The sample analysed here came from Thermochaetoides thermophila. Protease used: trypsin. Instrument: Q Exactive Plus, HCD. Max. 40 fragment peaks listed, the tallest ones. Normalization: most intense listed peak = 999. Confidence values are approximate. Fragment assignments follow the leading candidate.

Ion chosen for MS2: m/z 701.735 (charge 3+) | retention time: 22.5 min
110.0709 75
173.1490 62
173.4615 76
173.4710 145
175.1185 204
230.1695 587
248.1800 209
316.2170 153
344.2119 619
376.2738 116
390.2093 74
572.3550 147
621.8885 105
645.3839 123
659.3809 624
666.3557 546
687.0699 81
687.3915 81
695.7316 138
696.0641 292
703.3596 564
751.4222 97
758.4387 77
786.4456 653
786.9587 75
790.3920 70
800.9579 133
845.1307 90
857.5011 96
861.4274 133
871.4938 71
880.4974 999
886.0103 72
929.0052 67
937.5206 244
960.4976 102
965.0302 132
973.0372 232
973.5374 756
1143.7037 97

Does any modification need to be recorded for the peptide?
Yes, namely a TMT 6/10/11-plex tag on the N-terminus and a TMT 6/10/11-plex tag on K8.

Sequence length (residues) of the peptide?
Number of residues: 16.

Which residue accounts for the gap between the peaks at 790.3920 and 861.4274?
Observed difference: 71.0354. Matching residue: alanine (A). Residue mass: 71.0371.

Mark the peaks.
175.1185 [y(1)] | 390.2093 [y(4)] | 786.4456 [y(8)] | 1143.7037 [y(9)] | 572.3550 [y(9)++] | 621.8885 [y(10)++] | 758.4387 [y(13)++] | 880.4974 [y(15)++] | 344.2119 [b(1)] | 703.3596 [b(4)] | 790.3920 [b(5)] | 861.4274 [b(6)] | 960.4976 [b(7)] | 659.3809 [b(8)++] | 751.4222 [b(10)++] | 800.9579 [b(11)++] | 857.5011 [b(12)++] | 886.0103 [b(13)++] | 871.4938 [y(15)-H2O++] | 316.2170 [a(1)] | 695.7316 [precursor-H2O+++] | 696.0641 [precursor-NH3+++] | 230.1695 [whole tag]

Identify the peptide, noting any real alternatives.
(tmt)-NPFDSAVK(tmt)PSVLGTGR
Reliability: 99%

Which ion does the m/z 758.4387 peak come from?
The peak at m/z 758.4387 is assigned to y(13)++, which represents the last 13 residues (DSAVKPSVLGTGR), charge 2+.

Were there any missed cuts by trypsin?
No missed sites.

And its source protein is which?
Putative RNA binding protein (CTHT_0067200, G0SGQ6, Chaetomium thermophilum), residues 179 to 194.